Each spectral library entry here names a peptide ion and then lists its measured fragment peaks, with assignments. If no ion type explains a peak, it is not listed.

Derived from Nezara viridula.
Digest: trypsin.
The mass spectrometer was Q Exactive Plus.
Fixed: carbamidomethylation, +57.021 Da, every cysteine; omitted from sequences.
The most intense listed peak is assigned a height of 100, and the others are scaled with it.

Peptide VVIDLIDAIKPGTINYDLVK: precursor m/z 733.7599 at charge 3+
171.149	96	a2
199.144	60	b2
201.123	11	int. ID-CO
229.118	21	int. ID
246.180	8	y2
300.155	20	int. IDA
312.228	3	b3
328.185	13	int. VID
342.201	25	int. IDL
359.265	8	y3
413.237	12	int. LIDA
427.253	19	b4
441.271	11	int. VIDL
457.227	3	int. DLID
540.339	8	b5
560.306	7	y10 2+
624.351	20	y11 2+
680.895	2	y12 2+
716.412	3	y13 2+
751.404	4	y6
773.929	25	y14 2+
821.946	2	y15-NH3 2+
830.468	22	y15 2+
887.008	13	y16 2+
887.506	16	y16 2+ 13C
944.522	30	y17 2+
1001.068	46	y18 2+
1001.567	67	y18 2+ 13C
1022.557	3	y9
1050.600	3	y19 2+
1101.593	8	y10-H2O
1119.603	100	y10
1247.702	26	y11
1360.784	3	y12
1361.779	3	y12 13C
1431.807	4	y13
1546.847	7	y14
P(correct): 0.99

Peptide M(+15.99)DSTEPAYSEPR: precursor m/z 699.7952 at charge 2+
102.055	2	immonium E
175.118	2	y1
199.071	7	b2-CH4SO
235.075	2	a2
245.059	3	b2-H2O
255.144	2	y2-NH3
263.069	39	b2
272.171	21	y2
286.102	2	b3-CH4SO
332.090	4	b3-H2O
350.101	12	b3
401.212	2	y3
410.204	6	y7 2+
433.138	9	b4-H2O
451.146	2	b4
488.247	9	y4
562.178	7	b5-H2O
580.189	4	b5
651.308	8	y5
667.793	2	precursor-CH4SO 2+
722.345	4	y6
819.397	100	y7
948.443	18	y8
1049.487	21	y9
1136.515	16	y10
P(correct): 0.99

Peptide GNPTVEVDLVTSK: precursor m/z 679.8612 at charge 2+
129.102	6	y1-H2O
130.086	3	y1-NH3
144.076	2	a2
147.113	7	y1
155.045	9	b2-NH3
171.113	21	int. PT-CO
172.071	13	b2
181.097	16	int. PT-H2O
183.112	1	int. TV-H2O
199.108	31	int. PT
201.123	6	int. TV
216.134	1	y2-H2O
229.118	5	int. VE
234.144	11	y2
252.097	5	b3-NH3
269.124	3	b3
280.165	12	int. PTV-H2O
298.174	4	int. PTV
328.186	2	int. VEV
335.192	24	y3
344.144	4	int. EVD
352.161	13	b4-H2O
353.143	9	b4-NH3
370.169	5	b4
427.216	7	int. PTVE
434.260	8	y4
451.229	8	b5-H2O
452.216	5	b5-NH3
457.229	4	int. EVDL
469.240	1	b5
547.344	11	y5
585.325	9	y11-H2O 2+
594.329	100	y11 2+
641.316	4	int. PTVEVD
662.370	18	y6
670.855	3	precursor-H2O 2+
671.353	4	precursor-NH3 2+
761.440	24	y7
872.474	8	y8-H2O
890.482	64	y8
989.550	49	y9
1090.597	26	y10
1169.632	3	y11-H2O
1187.649	15	y11
P(correct): 0.99